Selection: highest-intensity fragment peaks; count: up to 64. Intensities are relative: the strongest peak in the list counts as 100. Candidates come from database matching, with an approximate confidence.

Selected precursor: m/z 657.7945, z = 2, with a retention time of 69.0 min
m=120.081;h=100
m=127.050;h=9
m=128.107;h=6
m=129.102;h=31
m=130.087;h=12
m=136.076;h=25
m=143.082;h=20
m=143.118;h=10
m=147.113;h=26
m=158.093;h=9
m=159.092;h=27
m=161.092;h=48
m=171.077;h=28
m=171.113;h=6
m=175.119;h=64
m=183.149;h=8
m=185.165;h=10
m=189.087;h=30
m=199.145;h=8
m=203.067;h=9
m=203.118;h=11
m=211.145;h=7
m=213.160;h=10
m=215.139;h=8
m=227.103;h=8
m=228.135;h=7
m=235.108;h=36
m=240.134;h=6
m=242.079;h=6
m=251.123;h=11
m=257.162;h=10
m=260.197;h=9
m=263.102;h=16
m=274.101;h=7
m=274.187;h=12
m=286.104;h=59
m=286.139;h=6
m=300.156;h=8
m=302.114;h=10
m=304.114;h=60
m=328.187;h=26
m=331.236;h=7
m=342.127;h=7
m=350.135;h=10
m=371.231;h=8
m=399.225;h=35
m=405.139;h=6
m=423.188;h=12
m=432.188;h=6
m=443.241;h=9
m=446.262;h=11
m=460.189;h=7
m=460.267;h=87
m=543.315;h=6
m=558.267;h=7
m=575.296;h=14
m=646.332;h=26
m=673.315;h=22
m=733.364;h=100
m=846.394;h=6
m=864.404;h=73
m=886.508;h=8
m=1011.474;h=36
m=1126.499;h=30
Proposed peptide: TSDFMSADWVR
Reliability: high, 99%
Modifications: none
Formula: C57H83N15O19S
Calculated mass: 1313.5710 Da
Error: +2.6 ppm
Bonds covered: 9 of 10
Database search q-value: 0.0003
Residues the ladder does not order: T1-S2
Peaks accounted for: y(6) 733.364 | immonium F 120.081 | y(3) 460.267 | y(7) 864.404 | y(1) 175.119 | b(3) 304.114 | b(3)-H2O 286.104 | a(2) 161.092 | internal DF-CO 235.108 | y(8) 1011.474 | y(9) 1126.499 | b(2) 189.087 | b(2)-H2O 171.077 | immonium W 159.092 | y(5) 646.332 | internal DF 263.102 | y(4) 575.296 | y(2) 274.187 | y(2)-NH3 257.162 | internal DW 302.114 | internal SDF 350.135 | y(1)-NH3 158.093 | y(3)-NH3 443.241 | internal SD 203.067 | y(4)-NH3 558.267 | y(7)-H2O 846.394

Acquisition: The analysed material came from Treponema denticola ATCC 35405. Digestion enzyme: trypsin. Acquisition details: instrument Q Exactive, fragmentation HCD.